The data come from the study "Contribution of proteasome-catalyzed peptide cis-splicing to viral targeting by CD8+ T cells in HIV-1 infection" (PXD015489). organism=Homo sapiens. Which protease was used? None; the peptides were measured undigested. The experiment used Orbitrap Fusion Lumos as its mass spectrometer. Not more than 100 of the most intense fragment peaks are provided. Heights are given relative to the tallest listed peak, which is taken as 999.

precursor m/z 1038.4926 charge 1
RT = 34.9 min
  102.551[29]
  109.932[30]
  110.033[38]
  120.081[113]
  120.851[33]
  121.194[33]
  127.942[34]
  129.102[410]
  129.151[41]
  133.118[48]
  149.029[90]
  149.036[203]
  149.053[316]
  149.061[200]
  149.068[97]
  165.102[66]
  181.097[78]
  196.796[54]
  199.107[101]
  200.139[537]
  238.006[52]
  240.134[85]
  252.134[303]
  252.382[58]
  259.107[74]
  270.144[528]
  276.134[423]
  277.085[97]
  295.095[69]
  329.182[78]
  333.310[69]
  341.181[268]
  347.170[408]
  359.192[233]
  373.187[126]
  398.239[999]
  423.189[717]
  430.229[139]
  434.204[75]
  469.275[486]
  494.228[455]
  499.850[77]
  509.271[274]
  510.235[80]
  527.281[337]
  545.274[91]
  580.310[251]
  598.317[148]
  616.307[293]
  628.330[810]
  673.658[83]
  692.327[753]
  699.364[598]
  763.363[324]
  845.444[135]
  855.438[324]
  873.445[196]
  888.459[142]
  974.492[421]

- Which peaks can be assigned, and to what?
  398.239 is PTAK internal | 628.330 is y6-64 | 692.327 is y6 | 423.189 is y3 | 699.364 is y7-64 | 270.144 is APT internal | 494.228 is y4 | 276.134 is b2 | 974.492 is prec-64 | 347.170 is b3 | 527.281 is PTAKE internal | 855.438 is b8-18 | 763.363 is y7 | 252.134 is APT-18 internal | 616.307 is b6 | 341.181 is APTA internal | 359.192 is y3-64 | 873.445 is b8 | 430.229 is y4-64 | 845.444 is a8 | 120.081 is imm F | 277.085 is y2-18 | 545.274 is b5 | 329.182 is AKE internal | 295.095 is y2

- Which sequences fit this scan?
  {"FQAPTAKEM[Oxidation]": "99%"}